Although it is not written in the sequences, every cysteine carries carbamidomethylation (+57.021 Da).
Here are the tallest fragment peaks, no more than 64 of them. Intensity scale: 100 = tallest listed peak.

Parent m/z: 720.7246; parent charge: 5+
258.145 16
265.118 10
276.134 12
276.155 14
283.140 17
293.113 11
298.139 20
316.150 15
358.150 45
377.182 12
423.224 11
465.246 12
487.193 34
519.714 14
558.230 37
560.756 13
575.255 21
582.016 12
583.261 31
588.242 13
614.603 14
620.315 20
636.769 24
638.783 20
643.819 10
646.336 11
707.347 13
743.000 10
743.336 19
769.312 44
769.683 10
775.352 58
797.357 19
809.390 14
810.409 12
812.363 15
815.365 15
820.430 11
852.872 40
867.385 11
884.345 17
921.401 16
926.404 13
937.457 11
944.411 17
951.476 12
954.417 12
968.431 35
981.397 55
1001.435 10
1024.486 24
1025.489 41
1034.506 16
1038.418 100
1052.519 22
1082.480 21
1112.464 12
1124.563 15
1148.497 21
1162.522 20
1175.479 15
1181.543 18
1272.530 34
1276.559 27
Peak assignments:
m/z 1038.42: y9
m/z 775.35: y22(3+)
m/z 981.40: y8
m/z 358.15: b3
m/z 769.31: y6
m/z 852.87: y15(2+)
m/z 558.23: b5
m/z 487.19: b4
m/z 1272.53: y11
m/z 1276.56: b11
m/z 636.77: y11(2+)
m/z 1148.50: b10
m/z 1162.52: y22(2+)
m/z 638.78: b11(2+)
m/z 797.36: b7-18
m/z 884.35: y7
m/z 283.14: internal QPG
m/z 944.41: b8
m/z 921.40: y16(2+)
m/z 258.15: y2-18
m/z 1175.48: y10
m/z 815.37: b7
m/z 276.16: y2
m/z 614.60: y16(3+)
m/z 519.71: y9(2+)
m/z 926.40: b8-18
m/z 588.24: y10(2+)
m/z 276.13: internal FQ
m/z 293.11: internal YE
m/z 423.22: y3
m/z 1001.44: b9
m/z 265.12: internal YE-28
Best match: GHYEAKEEGFQPGGASLHSIMTPHGPDGECFEK - 99%
Molecular formula: C156H227N43O52S2
Theoretical neutral mass: 3598.5882 Da
Error: -0.4 ppm
Backbone bonds with an ion: 18 of 32
Protein: Homogentisate 1,2-dioxygenase (hgd, A0A8C4HIJ2)
Residues whose order the peaks leave open: G1-Y3, K6-E7, P12-L17, S19-T22, G28-C30, E32-K33

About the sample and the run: Source species: Dicentrarchus labrax. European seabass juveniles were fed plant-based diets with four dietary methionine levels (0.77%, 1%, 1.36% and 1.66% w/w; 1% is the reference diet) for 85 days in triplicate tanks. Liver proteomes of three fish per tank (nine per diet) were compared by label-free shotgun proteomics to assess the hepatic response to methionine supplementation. The sample: material: liver; time: 85 days of feeding. enzyme=trypsin. Analysis was carried out on Q Exactive.